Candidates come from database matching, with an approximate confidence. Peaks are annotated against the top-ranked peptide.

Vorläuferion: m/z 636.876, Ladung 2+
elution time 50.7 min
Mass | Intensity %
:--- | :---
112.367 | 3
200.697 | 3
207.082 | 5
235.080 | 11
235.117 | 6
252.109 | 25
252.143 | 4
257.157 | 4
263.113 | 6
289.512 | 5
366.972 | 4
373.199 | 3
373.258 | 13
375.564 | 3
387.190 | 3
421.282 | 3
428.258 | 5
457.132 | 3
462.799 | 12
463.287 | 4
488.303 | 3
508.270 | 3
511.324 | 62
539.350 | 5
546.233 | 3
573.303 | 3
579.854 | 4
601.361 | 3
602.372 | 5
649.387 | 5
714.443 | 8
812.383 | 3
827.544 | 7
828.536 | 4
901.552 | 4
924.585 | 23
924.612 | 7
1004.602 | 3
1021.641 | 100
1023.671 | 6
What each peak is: {"y3 +VVR": 373.258, "y5 +LD": 601.361, "y6 +L": 714.443, "y7 +L": 827.544, "y8 +P": 924.585, "y8^2+": 462.799, "y9 +P": 1021.641, "y9^2+": 511.324, "y10^2+ +H": 579.854, "b2 +[Carbamidomethyl]-GH": 252.109, "y2-NH3": 257.157, "y9-NH3": 1004.602, "int PPLL": 421.282}
Suggested sequence: [Carbamidomethyl]-GHPPLLLDVVR - more likely than not or GH[Carbamidomethyl]PPLLLDVVR - less likely
Same sequence; the site is what is uncertain.
From protein: Peroxisomal membrane protein 11B (PEX11B, O96011)

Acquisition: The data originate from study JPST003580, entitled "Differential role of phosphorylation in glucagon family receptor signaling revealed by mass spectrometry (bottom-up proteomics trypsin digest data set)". Material from Homo sapiens was analysed. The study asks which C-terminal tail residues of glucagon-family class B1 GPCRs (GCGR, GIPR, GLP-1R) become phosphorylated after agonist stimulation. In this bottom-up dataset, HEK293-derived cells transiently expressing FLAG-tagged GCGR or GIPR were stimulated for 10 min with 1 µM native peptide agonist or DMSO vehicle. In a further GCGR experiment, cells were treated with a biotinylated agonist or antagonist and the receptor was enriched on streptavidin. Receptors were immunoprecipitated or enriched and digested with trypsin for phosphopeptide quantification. The sample: strain: FreeStyle 293-F; material: cells; treatment: biotinylated GCGR agonist; dose: 1 µM; time: 10 min. The digest was prepared with trypsin.